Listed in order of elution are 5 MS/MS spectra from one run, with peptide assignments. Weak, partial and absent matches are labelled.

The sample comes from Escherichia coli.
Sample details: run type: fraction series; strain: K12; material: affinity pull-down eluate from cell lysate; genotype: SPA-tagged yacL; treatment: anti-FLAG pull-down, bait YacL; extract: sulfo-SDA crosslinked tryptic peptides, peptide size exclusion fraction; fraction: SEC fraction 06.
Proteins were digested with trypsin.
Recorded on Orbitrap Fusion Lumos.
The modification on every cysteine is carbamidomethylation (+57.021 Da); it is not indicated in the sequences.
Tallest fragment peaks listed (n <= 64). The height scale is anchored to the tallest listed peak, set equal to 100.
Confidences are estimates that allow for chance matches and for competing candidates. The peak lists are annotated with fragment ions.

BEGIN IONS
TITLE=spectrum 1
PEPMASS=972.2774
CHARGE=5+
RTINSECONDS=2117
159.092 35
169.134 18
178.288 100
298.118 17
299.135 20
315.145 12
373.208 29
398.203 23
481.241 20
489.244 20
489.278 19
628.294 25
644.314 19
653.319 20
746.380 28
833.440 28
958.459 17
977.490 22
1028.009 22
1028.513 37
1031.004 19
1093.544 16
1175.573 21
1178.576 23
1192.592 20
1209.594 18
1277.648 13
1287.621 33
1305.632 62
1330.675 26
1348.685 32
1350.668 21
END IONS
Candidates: unknown

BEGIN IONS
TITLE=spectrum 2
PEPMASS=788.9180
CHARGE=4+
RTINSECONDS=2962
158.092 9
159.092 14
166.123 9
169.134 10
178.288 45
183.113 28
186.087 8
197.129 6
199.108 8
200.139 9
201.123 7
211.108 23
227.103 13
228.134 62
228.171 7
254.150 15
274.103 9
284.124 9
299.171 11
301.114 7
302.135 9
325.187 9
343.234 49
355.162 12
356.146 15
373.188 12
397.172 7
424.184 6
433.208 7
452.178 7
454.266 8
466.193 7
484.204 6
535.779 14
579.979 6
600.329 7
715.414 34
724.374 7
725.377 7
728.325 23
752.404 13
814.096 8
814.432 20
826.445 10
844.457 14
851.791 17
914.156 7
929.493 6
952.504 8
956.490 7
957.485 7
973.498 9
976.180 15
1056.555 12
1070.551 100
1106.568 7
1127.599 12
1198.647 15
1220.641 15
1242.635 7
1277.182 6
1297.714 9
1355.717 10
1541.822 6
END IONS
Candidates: unassigned

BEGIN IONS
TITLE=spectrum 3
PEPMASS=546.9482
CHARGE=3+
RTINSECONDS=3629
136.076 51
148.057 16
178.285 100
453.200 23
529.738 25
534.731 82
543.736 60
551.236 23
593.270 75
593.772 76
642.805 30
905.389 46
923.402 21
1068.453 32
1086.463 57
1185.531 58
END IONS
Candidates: none found

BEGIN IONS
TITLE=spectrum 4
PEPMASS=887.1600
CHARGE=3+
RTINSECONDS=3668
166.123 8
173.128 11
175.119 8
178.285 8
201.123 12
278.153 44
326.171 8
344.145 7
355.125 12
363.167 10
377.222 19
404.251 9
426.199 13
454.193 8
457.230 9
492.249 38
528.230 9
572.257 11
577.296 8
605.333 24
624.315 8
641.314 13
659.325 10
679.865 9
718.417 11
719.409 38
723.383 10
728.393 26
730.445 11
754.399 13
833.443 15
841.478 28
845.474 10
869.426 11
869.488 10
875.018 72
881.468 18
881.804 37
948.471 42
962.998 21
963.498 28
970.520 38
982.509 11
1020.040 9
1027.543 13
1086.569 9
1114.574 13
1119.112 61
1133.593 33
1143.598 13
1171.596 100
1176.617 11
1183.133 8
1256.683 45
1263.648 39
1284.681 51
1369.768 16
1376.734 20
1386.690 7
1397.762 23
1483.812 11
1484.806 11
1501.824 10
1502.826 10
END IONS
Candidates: no peptide assigned

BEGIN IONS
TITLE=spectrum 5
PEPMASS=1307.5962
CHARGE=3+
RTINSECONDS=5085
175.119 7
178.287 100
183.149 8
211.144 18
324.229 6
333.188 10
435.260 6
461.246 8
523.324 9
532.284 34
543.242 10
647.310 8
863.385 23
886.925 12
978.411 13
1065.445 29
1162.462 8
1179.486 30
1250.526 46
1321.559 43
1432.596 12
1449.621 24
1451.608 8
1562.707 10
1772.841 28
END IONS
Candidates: no peptide assigned